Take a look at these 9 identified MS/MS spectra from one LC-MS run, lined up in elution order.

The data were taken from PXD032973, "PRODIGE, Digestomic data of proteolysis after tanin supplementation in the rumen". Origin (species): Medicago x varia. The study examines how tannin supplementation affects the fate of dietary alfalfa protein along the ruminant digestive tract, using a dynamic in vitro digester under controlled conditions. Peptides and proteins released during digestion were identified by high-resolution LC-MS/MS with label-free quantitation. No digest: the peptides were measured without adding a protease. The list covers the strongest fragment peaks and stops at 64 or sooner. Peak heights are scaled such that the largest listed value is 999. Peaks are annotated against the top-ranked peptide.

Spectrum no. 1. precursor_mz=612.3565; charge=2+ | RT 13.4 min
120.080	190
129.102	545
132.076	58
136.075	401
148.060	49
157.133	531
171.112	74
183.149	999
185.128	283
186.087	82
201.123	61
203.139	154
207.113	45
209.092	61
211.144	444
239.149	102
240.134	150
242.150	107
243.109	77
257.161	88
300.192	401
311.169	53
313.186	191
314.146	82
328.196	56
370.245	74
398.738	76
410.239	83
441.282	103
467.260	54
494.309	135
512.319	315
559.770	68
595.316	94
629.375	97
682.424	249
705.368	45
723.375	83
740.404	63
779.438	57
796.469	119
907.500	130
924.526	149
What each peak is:
| m/z | ion |
|---|---|
| 203.14 | y2 +IA |
| 300.19 | y3 +P |
| 185.13 | b2 +AL |
| 313.19 | b3 +Q |
| 441.28 | b4 +K |
| 512.32 | b5 +A |
| 682.42 | b7 +VA |
| 796.47 | b8 +N |
| 398.74 | b8++ |
| 924.53 | b9 +Q |
| 410.24 | y4-H2O |
| 494.31 | b5-H2O |
| 779.44 | b8-NH3 |
| 907.50 | b9-NH3 |
| 157.13 | a2 |
| 242.15 | int(AVA) |
| 314.15 | int(ANQ) |
| 328.20 | int(QKA) |
| 370.25 | int(LQK) |
Peptide: ALQKAVANQPIA, probability 99%
Mods: none
Calculated monoisotopic mass: 1222.7034 Da
Explained intensity: 45%
Cleavages seen: 8 of 11

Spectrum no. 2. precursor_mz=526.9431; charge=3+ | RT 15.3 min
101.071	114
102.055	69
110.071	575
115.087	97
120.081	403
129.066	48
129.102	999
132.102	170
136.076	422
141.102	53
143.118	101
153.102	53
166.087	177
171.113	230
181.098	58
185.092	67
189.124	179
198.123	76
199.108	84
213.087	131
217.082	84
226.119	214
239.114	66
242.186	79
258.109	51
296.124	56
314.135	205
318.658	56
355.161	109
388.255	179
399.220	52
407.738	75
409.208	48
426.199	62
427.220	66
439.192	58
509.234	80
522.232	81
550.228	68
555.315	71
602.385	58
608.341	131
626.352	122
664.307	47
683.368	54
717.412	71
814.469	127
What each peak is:
| m/z | ion |
|---|---|
| 132.10 | y1 +L |
| 189.12 | y2 +G |
| 388.26 | y4 +KA |
| 602.39 | y6 +TL |
| 717.41 | y7 +D |
| 814.47 | y8 +P |
| 407.74 | y8++ |
| 199.11 | b2 +TP |
| 399.22 | y8-NH3++ |
| 181.10 | b2-H2O |
| 509.23 | b5-H2O |
| 171.11 | a2 |
| 296.12 | int(PDT-H2O) |
| 314.14 | int(PDT) |
| 355.16 | int(PQE) |
| 426.20 | int(PQEA) |
| 427.22 | int(PDTL) |
| 439.19 | int(EATH) |
| 555.32 | int(PDTLK) |
| 626.35 | int(PDTLKA) |
| 664.31 | int(PQEATH) |
| 101.07 | Q immonium |
| 102.06 | E immonium |
| 110.07 | H immonium |
Peptide: TPQEATHPDTLKAGL, probability 99%
Mods: none
Calculated monoisotopic mass: 1577.8049 Da
Explained intensity: 45%
Cleavages seen: 7 of 14

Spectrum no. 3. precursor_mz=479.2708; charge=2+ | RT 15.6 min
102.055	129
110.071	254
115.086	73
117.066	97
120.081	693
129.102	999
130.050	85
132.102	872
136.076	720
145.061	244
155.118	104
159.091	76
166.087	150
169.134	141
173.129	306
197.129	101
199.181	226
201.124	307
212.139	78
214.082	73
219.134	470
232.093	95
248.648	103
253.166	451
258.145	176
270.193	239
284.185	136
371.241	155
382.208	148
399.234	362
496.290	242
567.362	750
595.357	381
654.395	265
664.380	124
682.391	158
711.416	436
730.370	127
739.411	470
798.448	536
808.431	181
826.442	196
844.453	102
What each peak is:
| m/z | ion |
|---|---|
| 132.10 | y1 +L |
| 219.13 | y2 +S |
| 844.45 | y8 |
| 270.19 | b2 +IR |
| 399.23 | b3 +E |
| 496.29 | b4 +P |
| 248.65 | b4++ |
| 595.36 | b5 +V |
| 682.39 | b6 +S |
| 739.41 | b7 +G |
| 826.44 | b8 +S |
| 201.12 | y2-H2O |
| 258.15 | y3-H2O |
| 253.17 | b2-NH3 |
| 382.21 | b3-NH3 |
| 664.38 | b6-H2O |
| 808.43 | b8-H2O |
| 371.24 | a3 |
| 567.36 | a5 |
| 654.40 | a6 |
| 711.42 | a7 |
| 798.45 | a8 |
| 117.07 | int(SG-CO) |
| 145.06 | int(SG) |
| 169.13 | int(PV-CO) |
| 197.13 | int(PV) |
| 214.08 | int(SGS-H2O) |
| 232.09 | int(SGS) |
| 102.06 | E immonium |
Peptide: IREPVSGSL, probability 99%
Mods: none
Calculated monoisotopic mass: 956.5291 Da
Explained intensity: 67%
Cleavages seen: 8 of 8

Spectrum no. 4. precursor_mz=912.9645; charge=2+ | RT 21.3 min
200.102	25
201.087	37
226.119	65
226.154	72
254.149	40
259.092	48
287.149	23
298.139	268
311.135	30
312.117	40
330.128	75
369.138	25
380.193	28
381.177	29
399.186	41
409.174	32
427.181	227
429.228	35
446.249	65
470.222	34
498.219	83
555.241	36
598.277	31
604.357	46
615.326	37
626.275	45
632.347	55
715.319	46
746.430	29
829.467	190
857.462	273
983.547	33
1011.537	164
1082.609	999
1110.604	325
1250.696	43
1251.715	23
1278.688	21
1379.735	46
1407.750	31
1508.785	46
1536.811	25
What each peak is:
| m/z | ion |
|---|---|
| 715.32 | y8 |
| 446.25 | b4 |
| 632.35 | b6 +VS |
| 857.46 | b8 +PQ |
| 1011.54 | b10 +PG |
| 1110.60 | b11 +V |
| 1278.69 | b13 +PA |
| 1407.75 | b14 +E |
| 1536.81 | b15 +E |
| 200.10 | y3-H2O |
| 429.23 | b4-NH3 |
| 615.33 | b6-NH3 |
| 604.36 | a6 |
| 829.47 | a8 |
| 983.55 | a10 |
| 1082.61 | a11 |
| 1250.70 | a13 |
| 1379.74 | a14 |
| 1508.79 | a15 |
| 254.15 | int(PGV) |
| 298.14 | int(PAE) |
| 312.12 | int(AEE-H2O) |
| 330.13 | int(AEE) |
| 380.19 | int(PQPG) |
| 427.18 | int(PAEE) |
| 498.22 | int(PAEEA) |
| 555.24 | int(PAEEAG) |
Peptide: AAFRVSPQPGVPAEEAGAA, probability 90%
Mods: none
Calculated monoisotopic mass: 1823.9166 Da
Explained intensity: 85%
Cleavages seen: 8 of 18

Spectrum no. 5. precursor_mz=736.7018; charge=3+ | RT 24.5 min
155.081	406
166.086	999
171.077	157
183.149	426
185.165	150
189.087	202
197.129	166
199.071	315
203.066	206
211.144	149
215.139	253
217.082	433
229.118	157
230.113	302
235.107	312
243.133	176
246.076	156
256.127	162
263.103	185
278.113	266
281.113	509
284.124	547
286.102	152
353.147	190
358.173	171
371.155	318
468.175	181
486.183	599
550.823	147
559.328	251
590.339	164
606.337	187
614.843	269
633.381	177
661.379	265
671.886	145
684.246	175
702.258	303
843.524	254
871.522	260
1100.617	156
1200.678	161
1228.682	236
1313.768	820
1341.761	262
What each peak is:
| m/z | ion |
|---|---|
| 166.09 | y1 +F |
| 281.11 | y2 +D |
| 590.34 | b5 |
| 661.38 | b6 +A |
| 871.52 | b8 +PI |
| 1100.62 | b10 +TQ |
| 1228.68 | b11 +Q |
| 614.84 | b11++ |
| 1341.76 | b12 +L |
| 263.10 | y2-H2O |
| 606.34 | b11-NH3++ |
| 633.38 | a6 |
| 843.52 | a8 |
| 1200.68 | a11 |
| 1313.77 | a12 |
| 284.12 | int(PGE) |
| 358.17 | int(TQQ) |
| 371.16 | int(PGES) |
| 486.18 | int(PGESD) |
Peptide: FTRGKAPITQQLPGESDTDF, probability 90%
Mods: none
Calculated monoisotopic mass: 2207.0859 Da
Explained intensity: 52%
Cleavages seen: 8 of 19

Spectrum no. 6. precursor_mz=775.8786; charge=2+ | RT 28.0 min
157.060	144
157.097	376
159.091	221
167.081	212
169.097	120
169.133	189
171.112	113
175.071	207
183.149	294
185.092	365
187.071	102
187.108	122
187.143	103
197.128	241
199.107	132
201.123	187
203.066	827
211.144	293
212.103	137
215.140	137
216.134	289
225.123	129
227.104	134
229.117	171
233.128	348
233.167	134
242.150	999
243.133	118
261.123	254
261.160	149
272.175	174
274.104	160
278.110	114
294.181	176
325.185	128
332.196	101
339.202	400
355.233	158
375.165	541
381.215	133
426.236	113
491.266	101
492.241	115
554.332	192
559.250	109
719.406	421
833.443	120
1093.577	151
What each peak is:
| m/z | ion |
|---|---|
| 294.18 | y2 +KF |
| 381.22 | y3 +S |
| 719.41 | y6 +PLQ |
| 833.44 | y7 +N |
| 1093.58 | y9 +PY |
| 203.07 | b2 +SD |
| 274.10 | b3 +A |
| 491.27 | y4-H2O |
| 492.24 | y4-NH3 |
| 175.07 | a2 |
| 325.19 | int(NPL) |
| 339.20 | int(PLQ) |
| 375.17 | int(PYN) |
| 426.24 | int(PLQS) |
| 554.33 | int(PLQSK) |
| 559.25 | int(PSPYN) |
Peptide: SDAPSPYNPLQSKF, probability 99%
Mods: none
Calculated monoisotopic mass: 1549.7413 Da
Explained intensity: 37%
Cleavages seen: 7 of 13
Source protein: Photosystem I reaction center subunit VI (11442004, B7FN63)

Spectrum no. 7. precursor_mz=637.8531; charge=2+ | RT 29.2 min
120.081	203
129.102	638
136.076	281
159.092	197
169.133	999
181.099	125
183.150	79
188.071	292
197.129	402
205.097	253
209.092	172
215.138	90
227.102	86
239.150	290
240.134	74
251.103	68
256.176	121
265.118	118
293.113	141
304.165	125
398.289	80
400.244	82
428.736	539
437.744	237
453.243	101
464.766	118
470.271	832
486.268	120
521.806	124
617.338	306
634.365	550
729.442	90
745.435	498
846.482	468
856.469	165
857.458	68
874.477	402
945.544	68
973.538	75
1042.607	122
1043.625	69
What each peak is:
| m/z | ion |
|---|---|
| 205.10 | y1 +W |
| 304.17 | y2 +V |
| 256.18 | b2 +VR |
| 470.27 | b4 +VD |
| 617.34 | b5 +F |
| 745.44 | b6 +K |
| 874.48 | b7 +E |
| 437.74 | b7++ |
| 486.27 | b8++ +P |
| 239.15 | b2-NH3 |
| 453.24 | b4-NH3 |
| 856.47 | b7-H2O |
| 857.46 | b7-NH3 |
| 428.74 | b7-H2O++ |
| 846.48 | a7 |
| 169.13 | int(PV-CO) |
| 197.13 | int(PV) |
| 209.09 | int(EP-H2O) |
| 227.10 | int(EP) |
| 120.08 | F immonium |
| 159.09 | W immonium |
Peptide: VRVDFKEPVW, probability 90%
Mods: none
Calculated monoisotopic mass: 1273.6819 Da
Explained intensity: 67%
Cleavages seen: 7 of 9
Source protein: Chlorophyll a-b binding protein, chloroplastic (11405314, G7IR60)

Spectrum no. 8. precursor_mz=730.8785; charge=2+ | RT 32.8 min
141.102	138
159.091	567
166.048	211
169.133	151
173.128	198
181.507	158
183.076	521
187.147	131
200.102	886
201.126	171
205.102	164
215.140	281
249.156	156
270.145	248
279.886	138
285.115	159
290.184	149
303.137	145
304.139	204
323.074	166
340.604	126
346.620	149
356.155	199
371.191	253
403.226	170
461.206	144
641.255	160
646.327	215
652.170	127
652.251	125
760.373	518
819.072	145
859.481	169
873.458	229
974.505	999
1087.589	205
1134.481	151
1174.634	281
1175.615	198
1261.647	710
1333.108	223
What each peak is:
| m/z | ion |
|---|---|
| 403.23 | y3 +LRD |
| 646.33 | y5 +GW |
| 760.37 | y6 +N |
| 873.46 | y7 +I |
| 974.51 | y8 +T |
| 1087.59 | y9 +I |
| 1261.65 | y11 +SS |
| 200.10 | b2 +AQ |
| 183.08 | b2-NH3 |
| 356.16 | b4-H2O |
| 215.14 | int(IT) |
| 159.09 | W immonium |
Peptide: AQSSITINGWLRD, probability 99%
Mods: none
Calculated monoisotopic mass: 1459.7419 Da
Explained intensity: 53%
Cleavages seen: 7 of 12

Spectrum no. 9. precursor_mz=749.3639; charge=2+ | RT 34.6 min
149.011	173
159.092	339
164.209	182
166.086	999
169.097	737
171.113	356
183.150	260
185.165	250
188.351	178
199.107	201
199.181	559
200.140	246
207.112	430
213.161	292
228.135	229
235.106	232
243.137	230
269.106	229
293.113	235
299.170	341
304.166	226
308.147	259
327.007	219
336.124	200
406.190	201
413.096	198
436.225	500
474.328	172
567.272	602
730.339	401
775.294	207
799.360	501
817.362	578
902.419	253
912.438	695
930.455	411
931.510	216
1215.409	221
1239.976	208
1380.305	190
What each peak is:
| m/z | ion |
|---|---|
| 166.09 | y1 +F |
| 171.11 | b2 +VA |
| 299.17 | b3 +Q |
| 436.23 | b4 +H |
| 567.27 | b5 +M |
| 730.34 | b6 +Y |
| 817.36 | b7 +S |
| 930.46 | b8 +L |
| 799.36 | b7-H2O |
| 912.44 | b8-H2O |
| 169.10 | int(PA) |
| 207.11 | int(AY-CO) |
| 235.11 | int(AY) |
| 269.11 | int(HM) |
Peptide: VAQHMYSLPAYAF, probability 99%
Mods: none
Calculated monoisotopic mass: 1496.7122 Da
Explained intensity: 53%
Cleavages seen: 8 of 12